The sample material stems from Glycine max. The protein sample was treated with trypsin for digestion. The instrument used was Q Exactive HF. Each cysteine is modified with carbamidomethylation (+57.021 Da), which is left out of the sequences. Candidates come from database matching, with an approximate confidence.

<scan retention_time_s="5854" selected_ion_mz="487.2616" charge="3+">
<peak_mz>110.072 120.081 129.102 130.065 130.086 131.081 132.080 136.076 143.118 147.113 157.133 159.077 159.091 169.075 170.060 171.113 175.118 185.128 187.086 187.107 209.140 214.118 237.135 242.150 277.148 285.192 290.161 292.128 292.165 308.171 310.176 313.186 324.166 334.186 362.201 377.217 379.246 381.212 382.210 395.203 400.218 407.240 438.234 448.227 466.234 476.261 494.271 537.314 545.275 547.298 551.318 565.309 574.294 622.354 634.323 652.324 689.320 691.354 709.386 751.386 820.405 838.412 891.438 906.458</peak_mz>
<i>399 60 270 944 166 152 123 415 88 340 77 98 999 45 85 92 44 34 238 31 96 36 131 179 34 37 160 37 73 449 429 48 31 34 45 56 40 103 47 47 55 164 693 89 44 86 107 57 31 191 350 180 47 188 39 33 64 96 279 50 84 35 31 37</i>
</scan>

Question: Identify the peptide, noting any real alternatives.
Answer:
1. GIHVSAWSALGAYK	0.99

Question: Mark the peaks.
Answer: 110.07 -> imm H; 129.10 -> y1-H2O; 130.09 -> y1-NH3; 131.08 -> int(SA-CO); 136.08 -> imm Y; 143.12 -> a2; 147.11 -> y1; 157.13 -> int(AL-CO); 159.08 -> int(SA); 159.09 -> imm W; 171.11 -> b2; 185.13 -> int(AL); 187.11 -> int(VS); 209.14 -> int(HV-CO); 237.14 -> int(HV); 242.15 -> int(ALG); 290.16 -> b3-H2O; 292.13 -> int(GAY); 292.17 -> y2-H2O; 308.17 -> b3; 310.18 -> y2; 313.19 -> int(ALGA); 324.17 -> int(HVS); 379.25 -> a4; 381.21 -> y3; 395.20 -> int(HVSA); 407.24 -> b4; 438.23 -> y4; 476.26 -> b5-H2O; 494.27 -> b5; 537.31 -> a6; 547.30 -> b6-H2O; 551.32 -> y5; 565.31 -> b6; 622.35 -> y6; 709.39 -> y7; 751.39 -> b7; 820.41 -> b8-H2O; 838.41 -> b8; 891.44 -> b9-H2O

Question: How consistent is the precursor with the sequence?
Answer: Theoretical m/z = 487.2613, thus error = +0.7 ppm.

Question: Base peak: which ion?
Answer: Identity of m/z 159.091: imm W - the immonium ion of tryptophan.

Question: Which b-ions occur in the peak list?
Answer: b2, b3, b4, b5, b6, b7 and b8.

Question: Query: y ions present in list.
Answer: y1, y2, y3, y4, y5, y6 and y7.